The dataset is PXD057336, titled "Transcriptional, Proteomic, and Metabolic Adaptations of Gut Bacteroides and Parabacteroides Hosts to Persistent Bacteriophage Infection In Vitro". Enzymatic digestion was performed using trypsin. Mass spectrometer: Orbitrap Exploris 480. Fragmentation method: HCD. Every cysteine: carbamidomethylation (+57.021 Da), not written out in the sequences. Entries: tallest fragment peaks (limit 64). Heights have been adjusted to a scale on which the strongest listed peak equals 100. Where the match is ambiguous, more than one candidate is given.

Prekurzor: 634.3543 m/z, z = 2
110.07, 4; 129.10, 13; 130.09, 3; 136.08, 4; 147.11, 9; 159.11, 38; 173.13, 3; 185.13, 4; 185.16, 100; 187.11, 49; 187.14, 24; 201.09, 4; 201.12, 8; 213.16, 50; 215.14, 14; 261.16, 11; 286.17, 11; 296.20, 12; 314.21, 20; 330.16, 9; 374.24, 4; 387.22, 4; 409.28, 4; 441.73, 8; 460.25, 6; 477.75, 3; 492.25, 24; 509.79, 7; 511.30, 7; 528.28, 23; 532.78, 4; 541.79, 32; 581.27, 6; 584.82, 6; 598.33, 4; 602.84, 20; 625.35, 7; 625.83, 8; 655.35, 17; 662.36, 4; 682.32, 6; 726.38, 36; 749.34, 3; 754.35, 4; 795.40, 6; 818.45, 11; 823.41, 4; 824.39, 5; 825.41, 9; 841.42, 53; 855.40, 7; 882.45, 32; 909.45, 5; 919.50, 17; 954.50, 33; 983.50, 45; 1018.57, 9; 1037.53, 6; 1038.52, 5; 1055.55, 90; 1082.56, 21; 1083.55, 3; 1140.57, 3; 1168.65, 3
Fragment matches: 110.07: imm(H); 129.10: y1-H2O; 130.09: y1-NH3; 147.11: y1; 185.16: a2; 187.14: int IT-CO; 213.16: b2; 215.14: int IT; 261.16: y2; 296.20: b3-H2O; 314.21: b3; 330.16: int TLD; 374.24: y3; 409.28: b4-H2O; 477.75: y9++; 511.30: y4; 528.28: y10++; 584.82: y11++; 598.33: y5; 625.35: p-H2O++; 625.83: p-NH3++; 655.35: y6; 726.38: y7; 823.41: y8-H2O; 824.39: y8-NH3; 841.42: y8; 954.50: y9; 1037.53: y10-H2O; 1038.52: y10-NH3; 1055.55: y10
Matches: {"VITLDAGSHLNK": "99%"}
Mods: none | Chemical formula: C55H94N16O18 | Calculated monoisotopic mass: 1266.6932 Da | Precursor error: +0.7 ppm | Intensity explained: 58% | Cleavages seen: 11 of 11 | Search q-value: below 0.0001 | Neutral mass: 1266.694 Da | Stretches of unproven order: none
Probably mixed in: SVVTGVEM[+15.9949]FRK (2+, m/z 634.84): 187.11: b2; 286.17: b3; 387.22: b4; 882.45: y7; 983.50: y8; 1082.56: y9